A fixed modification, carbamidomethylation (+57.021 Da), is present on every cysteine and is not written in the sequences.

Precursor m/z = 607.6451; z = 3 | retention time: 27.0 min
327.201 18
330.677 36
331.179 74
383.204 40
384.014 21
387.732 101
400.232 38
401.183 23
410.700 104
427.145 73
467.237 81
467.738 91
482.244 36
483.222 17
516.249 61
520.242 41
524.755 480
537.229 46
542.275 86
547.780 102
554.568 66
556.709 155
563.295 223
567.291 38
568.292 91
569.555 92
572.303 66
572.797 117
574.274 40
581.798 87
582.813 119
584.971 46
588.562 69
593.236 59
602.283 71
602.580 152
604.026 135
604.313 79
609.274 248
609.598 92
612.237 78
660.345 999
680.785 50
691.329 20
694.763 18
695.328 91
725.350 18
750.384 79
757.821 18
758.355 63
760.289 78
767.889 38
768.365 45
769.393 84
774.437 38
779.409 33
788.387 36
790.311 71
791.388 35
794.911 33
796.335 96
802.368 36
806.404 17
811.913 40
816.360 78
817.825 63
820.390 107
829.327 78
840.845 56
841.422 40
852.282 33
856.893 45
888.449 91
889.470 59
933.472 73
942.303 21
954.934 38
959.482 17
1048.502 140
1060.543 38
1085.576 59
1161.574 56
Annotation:
| m/z | ion |
|---|---|
| 330.677 | y5++ |
| 383.204 | y3-NH3+ |
| 400.232 | y3+ |
| 410.700 | b7++ |
| 467.237 | b8++ |
| 467.738 | b8++ iso1 |
| 516.249 | b9-NH3++ |
| 524.755 | b9++ |
| 563.295 | y4+ |
| 572.303 | b10-H2O++ |
| 660.345 | y5+ |
| 695.328 | y12++ |
| 802.368 | b7-H2O+ |
| 820.390 | b7+ |
| 888.449 | y7+ |
| 933.472 | b8+ |
| 1048.502 | b9+ |
| 1161.574 | b10+ |
Top hit: KRFDESGIDIPYPQR
Est. probability: 0.99
Modifications: none
Calculated monoisotopic mass: 1819.9217 Da
Error: -4.5 ppm
Cleavages seen: 7 of 14
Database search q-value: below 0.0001
Order not fixed by the main ion series: K1-F3, D4-G7, P13-R15

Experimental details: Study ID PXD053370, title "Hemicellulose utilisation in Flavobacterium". The sample under study is from Flavobacterium sp. F52. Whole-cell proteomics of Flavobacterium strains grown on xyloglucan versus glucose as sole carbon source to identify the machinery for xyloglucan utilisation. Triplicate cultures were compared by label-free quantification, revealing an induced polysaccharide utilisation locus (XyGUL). Sample conditions: strain: DSM2064 (UW101); material: whole cells; medium: minimal A medium with xyloglucan. Proteolysis was carried out with trypsin. Data acquired on Orbitrap Fusion.